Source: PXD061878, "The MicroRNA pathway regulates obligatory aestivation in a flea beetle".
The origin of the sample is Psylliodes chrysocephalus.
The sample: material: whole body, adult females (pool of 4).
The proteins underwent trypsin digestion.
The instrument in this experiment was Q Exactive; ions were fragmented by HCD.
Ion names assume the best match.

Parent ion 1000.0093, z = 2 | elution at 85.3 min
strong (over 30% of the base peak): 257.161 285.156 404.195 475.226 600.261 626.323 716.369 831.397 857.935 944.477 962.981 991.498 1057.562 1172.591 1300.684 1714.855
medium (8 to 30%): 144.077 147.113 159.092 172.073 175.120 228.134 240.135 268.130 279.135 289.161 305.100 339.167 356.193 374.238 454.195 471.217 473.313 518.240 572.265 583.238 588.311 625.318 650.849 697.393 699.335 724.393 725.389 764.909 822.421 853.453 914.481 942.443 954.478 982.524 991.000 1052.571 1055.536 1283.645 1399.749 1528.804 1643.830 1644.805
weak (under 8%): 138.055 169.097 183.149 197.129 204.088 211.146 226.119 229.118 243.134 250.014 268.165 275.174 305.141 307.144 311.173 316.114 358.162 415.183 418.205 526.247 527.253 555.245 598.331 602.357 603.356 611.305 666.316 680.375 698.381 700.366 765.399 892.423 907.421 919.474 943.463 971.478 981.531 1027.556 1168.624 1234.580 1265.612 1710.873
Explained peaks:
y1 175.120
y3 289.161
y4 418.205
y5 475.226
y6 588.311
y7 716.369
y8 831.397
y9 944.477
y10 1057.562
y11 1172.591
y12 1300.684
y12++ 650.849
y13 1399.749
y14 1528.804
y14++ 764.909
y15 1643.830
y15++ 822.421
y16 1714.855
y16++ 857.935
y17++ 914.481
b1 172.073
b2 285.156
b3 356.193
b4 471.217
b5 600.261
b6 699.335
b8 942.443
b9 1055.536
b10 1168.624
b11 1283.645
b15 1710.873
b2-NH3 268.130
b3-NH3 339.167
b4-NH3 454.195
b5-NH3 583.238
a1 144.077
a2 257.161
a5 572.265
precursor-H2O++ 991.000
precursor-NH3++ 991.498
internal EV 229.118
internal ADE 316.114
internal ADEV 415.183
Proposed peptide: (cam)-NLADEVKDLLDQIGEGGR (confidence 0.75)
Precursor neutral mass: 1998.004 Da